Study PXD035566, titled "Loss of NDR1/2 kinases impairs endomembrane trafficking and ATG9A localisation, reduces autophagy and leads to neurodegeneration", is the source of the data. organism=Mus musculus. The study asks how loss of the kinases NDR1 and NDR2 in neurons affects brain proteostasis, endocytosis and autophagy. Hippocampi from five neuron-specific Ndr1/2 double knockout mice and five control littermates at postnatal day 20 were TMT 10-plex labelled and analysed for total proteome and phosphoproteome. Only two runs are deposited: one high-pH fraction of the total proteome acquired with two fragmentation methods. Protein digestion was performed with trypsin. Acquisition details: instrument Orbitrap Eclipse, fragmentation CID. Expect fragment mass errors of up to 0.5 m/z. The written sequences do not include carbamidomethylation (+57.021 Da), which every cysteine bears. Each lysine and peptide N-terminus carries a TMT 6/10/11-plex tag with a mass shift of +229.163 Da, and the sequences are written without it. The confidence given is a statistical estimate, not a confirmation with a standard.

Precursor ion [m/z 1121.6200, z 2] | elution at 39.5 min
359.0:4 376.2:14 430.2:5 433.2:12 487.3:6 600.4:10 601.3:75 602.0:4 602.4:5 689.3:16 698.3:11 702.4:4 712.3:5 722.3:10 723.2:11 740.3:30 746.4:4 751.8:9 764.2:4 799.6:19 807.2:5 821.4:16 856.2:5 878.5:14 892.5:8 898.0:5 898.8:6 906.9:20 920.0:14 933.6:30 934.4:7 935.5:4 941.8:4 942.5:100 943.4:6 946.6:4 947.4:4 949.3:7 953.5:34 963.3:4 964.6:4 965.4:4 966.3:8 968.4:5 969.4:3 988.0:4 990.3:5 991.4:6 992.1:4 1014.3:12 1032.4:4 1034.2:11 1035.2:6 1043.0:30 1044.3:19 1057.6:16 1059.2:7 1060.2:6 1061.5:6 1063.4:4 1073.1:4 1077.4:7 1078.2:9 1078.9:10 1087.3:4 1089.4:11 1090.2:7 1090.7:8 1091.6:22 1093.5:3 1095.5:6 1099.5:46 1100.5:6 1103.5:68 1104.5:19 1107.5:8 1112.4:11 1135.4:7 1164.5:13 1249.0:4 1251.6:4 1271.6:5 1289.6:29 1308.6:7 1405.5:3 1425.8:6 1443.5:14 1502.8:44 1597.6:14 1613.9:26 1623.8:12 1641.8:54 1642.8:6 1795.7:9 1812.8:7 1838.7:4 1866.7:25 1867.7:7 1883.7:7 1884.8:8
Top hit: EAGPRPPGSGPGPGPTPGAK
Probability correct: 0.99
Mass error: -0.8 ppm
Explained intensity: 47%
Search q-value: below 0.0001
Protein's organism: Mus musculus
Observed mass: 2241.225 Da
Annotated peaks: 942.5 (y19++), 601.3 (y4+), 1641.8 (b16+), 1502.8 (y15+), 953.5 (y8+), 933.6 (y19-H2O++ or b19++), 740.3 (b5+), 1289.6 (b12+), 906.9 (y18++), 799.6 (y6+), 878.5 (y17++), 376.2 (y1+), 1443.5 (b14+), 1164.5 (y11+), 1623.8 (b16-H2O+), 723.2 (b5-NH3+), 1112.4 (precursor-H2O++), 722.3 (b5-H2O+), 751.8 (y15++), 1308.6 (y13+), 1135.4 (b10+), 1642.8 (b16+ iso1), 991.4 (b8+), 1061.5 (b9-NH3+), 712.3 (a5+), 1271.6 (b12-H2O+), 1251.6 (y12+), 702.4 (y5+), 359.0 (b1+)